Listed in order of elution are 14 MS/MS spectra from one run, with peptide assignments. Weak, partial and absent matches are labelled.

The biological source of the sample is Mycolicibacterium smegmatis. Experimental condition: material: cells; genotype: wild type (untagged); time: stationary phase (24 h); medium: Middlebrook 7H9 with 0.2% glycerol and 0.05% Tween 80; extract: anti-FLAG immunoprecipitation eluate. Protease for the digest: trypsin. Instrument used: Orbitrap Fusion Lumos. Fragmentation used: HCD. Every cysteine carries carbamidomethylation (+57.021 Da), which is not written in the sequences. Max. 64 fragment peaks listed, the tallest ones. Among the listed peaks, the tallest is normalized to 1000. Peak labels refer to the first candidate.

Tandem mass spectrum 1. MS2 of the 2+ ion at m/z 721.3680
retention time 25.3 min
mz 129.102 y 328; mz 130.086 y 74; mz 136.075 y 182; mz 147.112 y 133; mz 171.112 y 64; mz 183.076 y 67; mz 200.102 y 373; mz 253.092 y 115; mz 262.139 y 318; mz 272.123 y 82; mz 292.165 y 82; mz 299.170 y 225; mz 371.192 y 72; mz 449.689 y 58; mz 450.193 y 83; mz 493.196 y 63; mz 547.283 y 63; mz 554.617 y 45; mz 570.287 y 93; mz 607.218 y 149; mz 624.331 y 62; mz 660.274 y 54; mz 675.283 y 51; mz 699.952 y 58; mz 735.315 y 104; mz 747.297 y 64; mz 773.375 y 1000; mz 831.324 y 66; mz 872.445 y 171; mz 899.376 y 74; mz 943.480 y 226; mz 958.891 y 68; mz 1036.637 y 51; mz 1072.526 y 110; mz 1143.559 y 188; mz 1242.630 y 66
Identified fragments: y5 (547.283), y7 (773.375), y8 (872.445), y9 (943.480), y10 (1072.526), y11 (1143.559), y12 (1242.630), b2 (200.102), b3 (299.170), b6 (570.287), b2-17 (183.076), int(VA) (171.112), int(AEA) (272.123), int(VAEA) (371.192)
Candidates, best first:
* AQVAEAVPEASVDR, secure
Calculated monoisotopic mass: 1440.7209 Da | Backbone bonds with an ion: 7 of 13 | From protein: RemO protein (MSMEG_4962, A0R226) | Residues the ladder does not order: A1-Q2, P8-E9, A10-R14

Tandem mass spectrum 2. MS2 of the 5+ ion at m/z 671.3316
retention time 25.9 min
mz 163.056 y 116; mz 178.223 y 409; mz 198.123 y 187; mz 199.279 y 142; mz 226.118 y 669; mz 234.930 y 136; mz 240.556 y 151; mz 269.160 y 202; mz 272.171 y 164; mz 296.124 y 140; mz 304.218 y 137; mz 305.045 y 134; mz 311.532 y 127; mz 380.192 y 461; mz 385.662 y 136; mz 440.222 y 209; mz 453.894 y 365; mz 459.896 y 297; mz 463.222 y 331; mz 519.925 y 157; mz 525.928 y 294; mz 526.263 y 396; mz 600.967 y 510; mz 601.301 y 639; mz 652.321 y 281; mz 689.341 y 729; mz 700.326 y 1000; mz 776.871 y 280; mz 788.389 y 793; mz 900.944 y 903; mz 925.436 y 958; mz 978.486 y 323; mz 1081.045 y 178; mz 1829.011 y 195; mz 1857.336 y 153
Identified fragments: y2 (272.171), y6 (700.326), y8 (925.436), y8^2+ (463.222), y14^2+ (776.871), b4 (440.222), b13^2+ (689.341), b13^3+ (459.896), b15^2+ (788.389), b15^3+ (525.928), b17^2+ (900.944), b17^3+ (600.967), b19^3+ (652.321), int(QP-28) (198.123), int(QP) (226.118), int(PQPG) (380.192), b15^3+ isotope (526.263), b17^3+ isotope (601.301)
Candidates, best first:
* RPADGGAHRFPSQPTPQPGPQFTPQPSDEPR, probable
Calculated monoisotopic mass: 3351.6133 Da | Backbone bonds with an ion: 8 of 30 | Residues the ladder does not order: R1-D4, G5-Q13, P14-T15, P16-Q17, P18-G19, P20-T23, P24-Q25, P26-E29, P30-R31

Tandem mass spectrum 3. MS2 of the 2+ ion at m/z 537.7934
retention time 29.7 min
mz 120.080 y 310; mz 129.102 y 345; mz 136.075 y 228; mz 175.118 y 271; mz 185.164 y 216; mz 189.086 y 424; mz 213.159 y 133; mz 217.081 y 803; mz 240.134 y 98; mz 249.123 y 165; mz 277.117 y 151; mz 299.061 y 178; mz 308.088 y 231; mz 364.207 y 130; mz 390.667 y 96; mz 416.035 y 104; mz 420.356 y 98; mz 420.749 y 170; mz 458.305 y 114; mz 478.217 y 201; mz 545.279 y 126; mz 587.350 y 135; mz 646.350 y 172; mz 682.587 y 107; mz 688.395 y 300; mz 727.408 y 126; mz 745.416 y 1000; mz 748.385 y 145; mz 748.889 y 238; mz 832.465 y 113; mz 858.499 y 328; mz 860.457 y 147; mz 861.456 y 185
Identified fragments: y1 (175.118), y4 (458.305), y5 (587.350), y6 (688.395), y7 (745.416), y8 (858.499), b2 (217.081), y7-18 (727.408), y7-18^2+ (364.207), y8-18^2+ (420.749), a2 (189.086)
Candidates, best first:
* SEIGTELAVR, secure
Calculated monoisotopic mass: 1073.5717 Da | Backbone bonds with an ion: 6 of 9 | From protein: Short chain dehydrogenase (MSMEG_3879, A0QZ32) | Residues the ladder does not order: S1-E2, L7-V9

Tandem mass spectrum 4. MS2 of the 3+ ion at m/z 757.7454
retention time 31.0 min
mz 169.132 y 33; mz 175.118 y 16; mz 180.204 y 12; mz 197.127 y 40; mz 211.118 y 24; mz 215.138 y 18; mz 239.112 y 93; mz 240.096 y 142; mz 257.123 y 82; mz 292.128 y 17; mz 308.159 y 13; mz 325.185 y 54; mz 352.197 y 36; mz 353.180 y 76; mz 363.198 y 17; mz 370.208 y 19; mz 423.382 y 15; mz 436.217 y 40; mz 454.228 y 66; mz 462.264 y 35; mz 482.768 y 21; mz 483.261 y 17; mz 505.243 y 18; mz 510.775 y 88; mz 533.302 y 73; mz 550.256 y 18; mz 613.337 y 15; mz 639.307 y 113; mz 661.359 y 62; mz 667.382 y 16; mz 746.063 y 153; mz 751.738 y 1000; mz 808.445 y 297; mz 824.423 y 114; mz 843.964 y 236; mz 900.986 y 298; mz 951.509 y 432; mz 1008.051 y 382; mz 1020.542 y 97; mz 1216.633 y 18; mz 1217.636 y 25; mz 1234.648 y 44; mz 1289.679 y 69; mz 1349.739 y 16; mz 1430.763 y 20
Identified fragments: y1 (175.118), y3 (363.198), y4 (462.264), y5 (533.302), y6 (661.359), y7 (824.423), y9 (1020.542), y9^2+ (510.775), y12 (1289.679), y15^2+ (808.445), y16^2+ (843.964), y17^2+ (900.986), y18^2+ (951.509), y19^2+ (1008.051), b2 (257.123), b3 (370.208), b2-18 (239.112), b2-17 (240.096), b3-18 (352.197), b3-17 (353.180), b4-17 (454.228), b6-17 (639.307), b9-18^2+ (482.768), b9-17^2+ (483.261), b12-17 (1234.648), b14-17 (1430.763), precursor-18^3+ (751.738), int(PV-28) (169.132), int(PV) (197.127), int(LT) (215.138), int(YQ) (292.128)
Candidates, best first:
* QQLTNAAVRPATPVYQAVSTR, secure
Calculated monoisotopic mass: 2270.2131 Da | Backbone bonds with an ion: 13 of 20 | Residues the ladder does not order: A7-R9, P10-T12, P13-V14, S19-T20

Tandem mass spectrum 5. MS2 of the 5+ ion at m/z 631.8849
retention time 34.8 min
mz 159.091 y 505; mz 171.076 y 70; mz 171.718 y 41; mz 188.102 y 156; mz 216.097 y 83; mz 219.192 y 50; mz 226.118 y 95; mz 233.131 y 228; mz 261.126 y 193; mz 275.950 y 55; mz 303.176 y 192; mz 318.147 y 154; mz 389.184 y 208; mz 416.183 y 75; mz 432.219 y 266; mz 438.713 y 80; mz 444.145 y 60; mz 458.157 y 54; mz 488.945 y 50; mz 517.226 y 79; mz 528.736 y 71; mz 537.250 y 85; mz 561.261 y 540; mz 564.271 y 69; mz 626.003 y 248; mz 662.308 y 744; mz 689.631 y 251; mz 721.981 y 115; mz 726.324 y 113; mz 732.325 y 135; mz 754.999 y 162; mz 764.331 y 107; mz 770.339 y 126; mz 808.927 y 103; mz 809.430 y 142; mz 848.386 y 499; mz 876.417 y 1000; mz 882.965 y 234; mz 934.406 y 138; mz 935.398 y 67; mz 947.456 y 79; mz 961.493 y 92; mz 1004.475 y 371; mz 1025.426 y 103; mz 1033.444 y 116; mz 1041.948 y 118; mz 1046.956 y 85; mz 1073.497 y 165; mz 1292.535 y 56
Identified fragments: y2 (303.176), y3 (432.219), y4 (561.261), y5 (662.308), y6 (848.386), y8 (1073.497), y8^2+ (537.250), b2 (216.097), b16^2+ (1041.948), y6-17^2+ (416.183), y8-17^2+ (528.736), b16-17^2+ (1033.444), a2 (188.102), int(PQ) (226.118), imm. W (159.091)
Candidates, best first:
* NTDELRENWNESHRWDPQWTEEQR, probable
Calculated monoisotopic mass: 3154.3878 Da | Backbone bonds with an ion: 7 of 23 | From protein: Glycerol kinase (glpK, I7FVN6) | Residues the ladder does not order: N1-T2, D3-D16, P17-Q18, Q23-R24
Probably mixed in: M(+15.99)LGAPGEDGVFR [z=2] - b2 (261.126), b3 (318.147), b4 (389.184), y8 (876.417), y9 (947.456), y10 (1004.475)

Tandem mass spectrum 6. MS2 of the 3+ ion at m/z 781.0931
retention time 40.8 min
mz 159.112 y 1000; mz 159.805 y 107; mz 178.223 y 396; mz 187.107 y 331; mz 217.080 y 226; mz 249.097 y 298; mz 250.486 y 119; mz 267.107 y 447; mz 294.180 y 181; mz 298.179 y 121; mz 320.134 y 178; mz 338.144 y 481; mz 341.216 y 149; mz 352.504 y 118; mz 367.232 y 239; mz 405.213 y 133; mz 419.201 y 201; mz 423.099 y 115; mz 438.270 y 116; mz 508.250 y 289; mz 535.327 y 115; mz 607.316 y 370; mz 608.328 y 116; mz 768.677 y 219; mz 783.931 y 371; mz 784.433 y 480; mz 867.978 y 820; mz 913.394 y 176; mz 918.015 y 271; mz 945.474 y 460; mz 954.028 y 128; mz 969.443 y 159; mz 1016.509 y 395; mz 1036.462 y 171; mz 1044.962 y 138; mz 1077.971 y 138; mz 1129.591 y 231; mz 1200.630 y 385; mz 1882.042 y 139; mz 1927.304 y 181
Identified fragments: y8 (945.474), y9 (1016.509), y10 (1129.591), y11 (1200.630), y15^2+ (783.931), y17^2+ (867.978), b2 (267.107), b3 (338.144), b5 (508.250), b6 (607.316), b2-18 (249.097), b3-18 (320.134), b4-18 (419.201), int(AVAV) (341.216), int(VAVP) (367.232), int(PGLVA) (438.270), y15^2+ isotope (784.433)
Candidates, best first:
* EHAVAVPAPGLVAIAGGKYTTYR, probable
Calculated monoisotopic mass: 2340.2590 Da | Backbone bonds with an ion: 9 of 22 | From protein: Glycerol-3-phosphate dehydrogenase (MSMEG_1736, A0QT70) | Residues the ladder does not order: E1-H2, V4-A5, P7-A8, P9-V12, G16-R23

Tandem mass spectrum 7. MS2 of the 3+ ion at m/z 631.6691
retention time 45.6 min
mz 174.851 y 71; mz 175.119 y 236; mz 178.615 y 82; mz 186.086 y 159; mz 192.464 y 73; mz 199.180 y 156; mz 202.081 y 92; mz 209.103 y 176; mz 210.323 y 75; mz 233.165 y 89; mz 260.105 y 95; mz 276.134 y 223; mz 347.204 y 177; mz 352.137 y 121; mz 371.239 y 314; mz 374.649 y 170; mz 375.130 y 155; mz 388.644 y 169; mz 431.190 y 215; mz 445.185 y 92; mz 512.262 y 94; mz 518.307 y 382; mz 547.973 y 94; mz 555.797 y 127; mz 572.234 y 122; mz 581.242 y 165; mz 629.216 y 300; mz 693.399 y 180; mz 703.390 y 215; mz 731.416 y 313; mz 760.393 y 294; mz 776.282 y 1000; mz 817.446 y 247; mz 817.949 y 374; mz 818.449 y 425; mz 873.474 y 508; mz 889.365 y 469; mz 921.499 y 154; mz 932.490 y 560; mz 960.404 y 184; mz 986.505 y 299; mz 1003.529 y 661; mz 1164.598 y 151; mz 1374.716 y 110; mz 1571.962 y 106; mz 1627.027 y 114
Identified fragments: y1 (175.119), y6 (693.399), y6^2+ (347.204), y10 (1164.598), y12^2+ (703.390), y14^2+ (817.446), b2 (260.105), b3 (375.130), y14^2+ isotope (817.949)
Candidates, best first:
* MQDILKDIQDGSFVKR, probable
Calculated monoisotopic mass: 1891.9826 Da | Backbone bonds with an ion: 6 of 15 | From protein: Ketol-acid reductoisomerase (NADP(+)) (ilvC, A0QUX8) | Residues the ladder does not order: M1-Q2, L5-K6, D7-D10, G11-K15
Probably mixed in: AHEMCFIANSVNFPVR [z=3] - b2 (209.103), y3 (371.239), y4 (518.307), b5 (629.216), y6 (731.416), b6 (776.282), y7 (818.449), b7 (889.365), y8 (932.490), b8 (960.404), y9 (1003.529)

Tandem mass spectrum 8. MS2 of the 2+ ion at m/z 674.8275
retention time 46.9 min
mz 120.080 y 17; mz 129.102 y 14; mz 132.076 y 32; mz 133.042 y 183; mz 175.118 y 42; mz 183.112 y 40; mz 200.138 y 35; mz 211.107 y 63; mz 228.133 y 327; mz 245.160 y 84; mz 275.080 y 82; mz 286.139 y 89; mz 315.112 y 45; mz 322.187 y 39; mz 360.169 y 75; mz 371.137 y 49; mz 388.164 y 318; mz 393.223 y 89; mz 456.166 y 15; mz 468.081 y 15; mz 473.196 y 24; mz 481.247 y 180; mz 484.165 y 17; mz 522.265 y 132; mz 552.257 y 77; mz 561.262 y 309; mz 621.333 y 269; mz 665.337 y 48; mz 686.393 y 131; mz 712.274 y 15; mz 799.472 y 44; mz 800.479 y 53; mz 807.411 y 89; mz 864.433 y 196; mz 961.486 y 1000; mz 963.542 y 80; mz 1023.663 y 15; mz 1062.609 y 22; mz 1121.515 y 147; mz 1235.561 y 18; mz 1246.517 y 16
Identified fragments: y1 (175.118), y2 (322.187), y3 (393.223), y4 (522.265), y5 (621.333), y6 (807.411), y7 (864.433), y8 (961.486), y8^2+ (481.247), y9 (1121.515), y9^2+ (561.262), y10 (1235.561), b2 (228.133), b3 (388.164), y9-18^2+ (552.257), b2-17 (211.107), b3-17 (371.137), a2 (200.138), a3 (360.169), int(NC) (275.080), int(CPG) (315.112), imm. F (120.080), imm. C(cam) (133.042)
Candidates, best first:
* INCPGWVEAFR, secure
Calculated monoisotopic mass: 1347.6394 Da | Backbone bonds with an ion: 10 of 10 | From protein: Short-chain dehydrogenase/reductase SDR (MSMEI_4090, I7FPA9) | Residues the ladder does not order: none

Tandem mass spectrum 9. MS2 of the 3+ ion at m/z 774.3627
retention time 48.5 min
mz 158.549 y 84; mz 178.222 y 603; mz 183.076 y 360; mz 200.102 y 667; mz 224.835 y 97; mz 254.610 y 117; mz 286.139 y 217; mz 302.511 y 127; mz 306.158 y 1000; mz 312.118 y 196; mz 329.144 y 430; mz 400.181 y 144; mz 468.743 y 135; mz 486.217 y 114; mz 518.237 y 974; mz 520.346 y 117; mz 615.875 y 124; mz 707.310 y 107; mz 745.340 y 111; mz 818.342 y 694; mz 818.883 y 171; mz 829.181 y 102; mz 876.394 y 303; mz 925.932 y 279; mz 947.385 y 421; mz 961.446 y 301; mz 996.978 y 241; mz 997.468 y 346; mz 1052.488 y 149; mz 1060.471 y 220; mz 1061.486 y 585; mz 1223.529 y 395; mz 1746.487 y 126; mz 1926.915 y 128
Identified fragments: y2 (306.158), y4 (518.237), y7 (818.342), y8 (947.385), y9 (1060.471), y10 (1223.529), y14^2+ (818.883), y15^2+ (876.394), y16^2+ (925.932), y17^2+ (961.446), y19^2+ (1061.486), b2 (200.102), b3 (329.144), b4 (400.181), y19-18^2+ (1052.488), b2-17 (183.076), b3-17 (312.118), int(AVD) (286.139)
Candidates, best first:
* AQEAAVDAVDKYLEGQDPDMR, secure
Calculated monoisotopic mass: 2320.0641 Da | Backbone bonds with an ion: 12 of 20 | From protein: Penicillin-binding protein 1A (ponA1, A0R7G2) | Residues the ladder does not order: A1-Q2, A8-K11, G15-D17, P18-D19, M20-R21

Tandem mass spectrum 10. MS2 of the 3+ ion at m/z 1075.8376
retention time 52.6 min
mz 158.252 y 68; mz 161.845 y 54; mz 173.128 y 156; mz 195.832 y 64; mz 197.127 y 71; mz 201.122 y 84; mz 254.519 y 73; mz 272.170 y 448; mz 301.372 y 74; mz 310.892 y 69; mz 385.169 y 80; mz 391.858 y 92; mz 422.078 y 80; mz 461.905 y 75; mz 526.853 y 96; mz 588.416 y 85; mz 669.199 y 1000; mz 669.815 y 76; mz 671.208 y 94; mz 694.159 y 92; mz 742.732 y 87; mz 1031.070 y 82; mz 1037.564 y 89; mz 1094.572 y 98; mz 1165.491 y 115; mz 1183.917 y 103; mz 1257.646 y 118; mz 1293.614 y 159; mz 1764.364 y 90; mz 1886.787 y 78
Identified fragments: y9 (1037.564), y10 (1094.572), y11 (1257.646), b2 (201.122), a2 (173.128)
Candidates, best first:
* SLYSDAYYTRDEFDELYGGEVYNTVKK, uncertain

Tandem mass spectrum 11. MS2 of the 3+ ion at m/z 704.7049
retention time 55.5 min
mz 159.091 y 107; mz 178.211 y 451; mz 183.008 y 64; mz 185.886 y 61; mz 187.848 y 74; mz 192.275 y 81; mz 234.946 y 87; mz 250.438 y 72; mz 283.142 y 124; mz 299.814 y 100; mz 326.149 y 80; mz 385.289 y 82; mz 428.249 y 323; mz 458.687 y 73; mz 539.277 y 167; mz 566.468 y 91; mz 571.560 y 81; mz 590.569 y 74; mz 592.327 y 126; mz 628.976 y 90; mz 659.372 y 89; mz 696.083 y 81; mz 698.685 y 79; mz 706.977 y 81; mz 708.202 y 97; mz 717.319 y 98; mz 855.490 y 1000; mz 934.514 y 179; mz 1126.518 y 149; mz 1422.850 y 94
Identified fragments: y6 (659.372), y8 (855.490), y8^2+ (428.249), b7 (717.319), b12-18 (1126.518)
Candidates, best first:
* GLLCTGDPTAGTIPVENVIGK, uncertain

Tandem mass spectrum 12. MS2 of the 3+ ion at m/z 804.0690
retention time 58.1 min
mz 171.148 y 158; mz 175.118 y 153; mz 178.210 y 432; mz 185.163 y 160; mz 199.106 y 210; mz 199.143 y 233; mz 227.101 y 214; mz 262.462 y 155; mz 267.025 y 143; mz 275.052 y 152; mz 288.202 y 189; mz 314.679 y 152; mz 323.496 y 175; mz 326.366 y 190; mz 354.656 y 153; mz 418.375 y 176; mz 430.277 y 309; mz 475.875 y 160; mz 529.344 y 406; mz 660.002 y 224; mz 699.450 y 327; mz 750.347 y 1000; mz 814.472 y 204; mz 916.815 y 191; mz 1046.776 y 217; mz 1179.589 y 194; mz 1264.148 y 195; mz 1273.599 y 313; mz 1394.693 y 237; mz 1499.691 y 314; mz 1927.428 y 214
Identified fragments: y1 (175.118), y2 (288.202), y4 (430.277), y5 (529.344), y7 (699.450), y8 (814.472), y13 (1273.599), y15 (1499.691), y15^2+ (750.347), b2 (199.143), a2 (171.148), int(PE-28) (199.106), int(PE) (227.101)
Candidates, best first:
* VVLASCPALPEGDGDDDGLVAALR, probable
Calculated monoisotopic mass: 2409.1846 Da | Backbone bonds with an ion: 9 of 23 | Residues the ladder does not order: L3-L9, P10-E11, G12-D16, G18-L19

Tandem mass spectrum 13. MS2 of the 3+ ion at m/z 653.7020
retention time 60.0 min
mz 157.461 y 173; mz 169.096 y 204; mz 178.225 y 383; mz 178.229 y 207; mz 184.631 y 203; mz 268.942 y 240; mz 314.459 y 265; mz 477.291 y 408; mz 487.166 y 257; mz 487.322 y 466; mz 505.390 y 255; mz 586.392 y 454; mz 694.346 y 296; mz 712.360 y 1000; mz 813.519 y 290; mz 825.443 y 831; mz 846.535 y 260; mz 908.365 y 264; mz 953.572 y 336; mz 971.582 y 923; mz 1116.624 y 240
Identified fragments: y4 (487.322), y5 (586.392), y7 (813.519), y9 (971.582), b7 (712.360), b8 (825.443), y9-18 (953.572), y9-18^2+ (477.291), b7-18 (694.346), int(PA) (169.096)
Candidates, best first:
* LPAQSSQLYGTNLVNLLK, probable
Calculated monoisotopic mass: 1958.0837 Da | Backbone bonds with an ion: 6 of 17 | Residues the ladder does not order: L1-Q7, G10-T11, N12-L13, N15-K18

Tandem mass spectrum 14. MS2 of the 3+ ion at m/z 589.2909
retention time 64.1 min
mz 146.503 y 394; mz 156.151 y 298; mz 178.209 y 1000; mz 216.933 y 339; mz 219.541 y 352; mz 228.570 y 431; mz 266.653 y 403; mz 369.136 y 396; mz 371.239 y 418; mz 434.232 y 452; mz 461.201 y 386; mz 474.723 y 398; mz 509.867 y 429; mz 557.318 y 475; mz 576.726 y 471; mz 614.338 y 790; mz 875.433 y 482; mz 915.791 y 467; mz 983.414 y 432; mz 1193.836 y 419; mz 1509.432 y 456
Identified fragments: y3 (371.239), y4 (557.318), y5 (614.338)
Candidates, best first:
* TASEEFTAAMLGWPVR, uncertain